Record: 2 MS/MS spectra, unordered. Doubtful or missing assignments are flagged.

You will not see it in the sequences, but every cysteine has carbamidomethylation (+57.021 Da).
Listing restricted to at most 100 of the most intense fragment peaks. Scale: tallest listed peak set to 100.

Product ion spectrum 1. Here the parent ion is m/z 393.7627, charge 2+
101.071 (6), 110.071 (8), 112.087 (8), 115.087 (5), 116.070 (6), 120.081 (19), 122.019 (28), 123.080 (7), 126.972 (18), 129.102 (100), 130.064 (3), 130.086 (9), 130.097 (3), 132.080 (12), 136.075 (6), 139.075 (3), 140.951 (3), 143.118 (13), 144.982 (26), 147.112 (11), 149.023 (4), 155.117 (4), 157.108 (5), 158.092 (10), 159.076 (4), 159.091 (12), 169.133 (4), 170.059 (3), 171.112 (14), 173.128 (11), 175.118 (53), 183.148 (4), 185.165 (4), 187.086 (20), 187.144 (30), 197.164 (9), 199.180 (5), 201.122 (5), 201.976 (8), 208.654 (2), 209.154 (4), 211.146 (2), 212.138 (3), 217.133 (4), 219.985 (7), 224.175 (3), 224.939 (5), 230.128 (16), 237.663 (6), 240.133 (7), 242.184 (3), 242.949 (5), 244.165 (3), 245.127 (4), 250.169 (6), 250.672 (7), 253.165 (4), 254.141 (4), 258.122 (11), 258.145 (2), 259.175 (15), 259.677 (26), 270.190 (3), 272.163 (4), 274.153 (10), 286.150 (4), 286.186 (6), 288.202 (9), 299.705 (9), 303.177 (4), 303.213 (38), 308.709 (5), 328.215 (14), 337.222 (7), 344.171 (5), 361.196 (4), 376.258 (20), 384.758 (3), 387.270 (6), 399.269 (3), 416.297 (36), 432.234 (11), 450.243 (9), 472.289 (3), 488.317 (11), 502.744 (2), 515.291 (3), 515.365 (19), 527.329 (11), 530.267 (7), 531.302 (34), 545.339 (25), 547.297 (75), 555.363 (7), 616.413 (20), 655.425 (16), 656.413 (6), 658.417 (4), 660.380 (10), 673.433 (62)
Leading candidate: no peptide assigned

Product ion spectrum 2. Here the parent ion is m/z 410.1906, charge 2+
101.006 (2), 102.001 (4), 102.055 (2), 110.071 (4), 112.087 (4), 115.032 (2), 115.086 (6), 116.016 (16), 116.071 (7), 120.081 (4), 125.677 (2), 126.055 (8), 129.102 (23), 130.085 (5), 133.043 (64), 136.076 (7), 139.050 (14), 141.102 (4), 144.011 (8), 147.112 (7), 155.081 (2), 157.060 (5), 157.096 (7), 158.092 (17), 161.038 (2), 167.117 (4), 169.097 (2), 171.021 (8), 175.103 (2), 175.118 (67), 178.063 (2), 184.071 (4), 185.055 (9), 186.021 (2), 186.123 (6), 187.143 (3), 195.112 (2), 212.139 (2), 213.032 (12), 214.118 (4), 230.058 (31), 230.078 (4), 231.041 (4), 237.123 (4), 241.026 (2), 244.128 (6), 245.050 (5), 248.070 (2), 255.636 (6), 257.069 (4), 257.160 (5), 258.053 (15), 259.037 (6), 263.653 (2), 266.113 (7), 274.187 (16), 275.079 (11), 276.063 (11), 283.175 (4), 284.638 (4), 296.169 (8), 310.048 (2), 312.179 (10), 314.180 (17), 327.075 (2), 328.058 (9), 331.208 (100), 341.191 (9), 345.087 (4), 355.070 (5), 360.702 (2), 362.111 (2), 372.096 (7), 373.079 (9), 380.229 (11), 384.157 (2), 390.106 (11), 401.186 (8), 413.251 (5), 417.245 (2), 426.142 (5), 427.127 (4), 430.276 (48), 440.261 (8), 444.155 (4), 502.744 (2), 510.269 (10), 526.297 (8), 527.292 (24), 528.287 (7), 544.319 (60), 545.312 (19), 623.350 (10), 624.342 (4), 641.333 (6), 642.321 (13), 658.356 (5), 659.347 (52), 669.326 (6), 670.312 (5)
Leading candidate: CN[+0.9840]NVGVR
Probability: 80%
Other contenders: CNN[+0.9840]VGVR (confidence 15%)
Ion assignments under the best match: [(112.087, "imm. R-17"), (129.102, "internal-VG-28"), (133.043, "a1"), (157.096, "internal-VG"), (158.092, "y1-17"), (175.118, "y1"), (186.123, "internal-NV-28"), (214.118, "internal-NV"), (230.078, "internal-N[+0.9840]N"), (248.070, "a2"), (257.160, "y2-17"), (258.053, "b2-18"), (259.037, "b2-17"), (274.187, "y2"), (276.063, "b2"), (314.180, "y3-17"), (331.208, "y3"), (362.111, "a3"), (372.096, "b3-18"), (373.079, "b3-17"), (390.106, "b3"), (401.186, "precursor-18(2+)"), (413.251, "y4-17"), (430.276, "y4"), (527.292, "y5-17"), (544.319, "y5"), (642.321, "y6-17"), (659.347, "y6")]

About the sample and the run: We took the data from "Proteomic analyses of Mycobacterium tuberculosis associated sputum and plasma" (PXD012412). The study's record names Mycobacterium tuberculosis and Homo sapiens. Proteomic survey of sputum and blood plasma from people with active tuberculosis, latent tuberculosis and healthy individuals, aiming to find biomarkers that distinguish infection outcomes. Recorded for this sample: extract: FASP tryptic digest. Protein cleavage by trypsin. Fragmentation by HCD; spectra measured on Q Exactive.